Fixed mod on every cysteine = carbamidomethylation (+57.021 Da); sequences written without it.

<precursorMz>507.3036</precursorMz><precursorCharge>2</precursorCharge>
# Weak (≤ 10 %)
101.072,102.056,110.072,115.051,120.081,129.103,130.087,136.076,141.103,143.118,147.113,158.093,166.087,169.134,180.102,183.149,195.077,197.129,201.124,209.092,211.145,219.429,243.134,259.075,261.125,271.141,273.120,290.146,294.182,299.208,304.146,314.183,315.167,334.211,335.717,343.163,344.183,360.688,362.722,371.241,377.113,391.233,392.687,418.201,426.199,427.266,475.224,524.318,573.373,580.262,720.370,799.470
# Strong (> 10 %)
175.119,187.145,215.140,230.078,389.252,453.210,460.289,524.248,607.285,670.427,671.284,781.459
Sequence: TLEPLAK(+114.04)K (confidence 0.99)
Mods: a diglycine remnant of ubiquitin on K7
Monoisotopic mass: 1012.5917 Da
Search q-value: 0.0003
Species: Homo sapiens
Precursor neutral mass: 1012.593 Da
Order not shown by the fragments: T1-L2
Ion assignments:
mz,ion
102.06,Imm-E
129.10,y1-H2O+
130.09,y1-NH3+
147.11,y1+
183.15,int. PL-CO
187.15,a2+
197.13,b2-H2O+
211.15,int. PL
215.14,b2+
243.13,int. LE
314.18,int. AK(+114.04)
335.72,y5++
344.18,b3+
371.24,y2-H2O+
389.25,y2+
391.23,y6-H2O++
427.27,int. LAK(+114.04)
460.29,y3+
524.32,int. PLAK(+114.04)
573.37,y4+
670.43,y5+
781.46,y6-H2O+
799.47,y6+
Probably mixed in: GGDLM(+15.99)AYDR (2+, m/z 507.22): b2+ 115.05, y1+ 175.12, b3+ 230.08, y2+ 290.15, b4+ 343.16, y3+ 453.21, y4+ 524.25, y5+ 671.28

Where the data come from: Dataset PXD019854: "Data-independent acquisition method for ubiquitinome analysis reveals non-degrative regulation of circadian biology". Sample organism: Homo sapiens. Sample conditions: strain: U2OS; material: cells; treatment: MG132 (proteasome inhibitor); dose: 10 µM; time: 4 h; medium: DMEM with 10% fetal bovine serum; extract: diGly (K-ε-GG) antibody enrichment; fraction: pool P2. Protease for the digest: trypsin. Spectra were acquired by HCD fragmentation; the instrument was Q Exactive.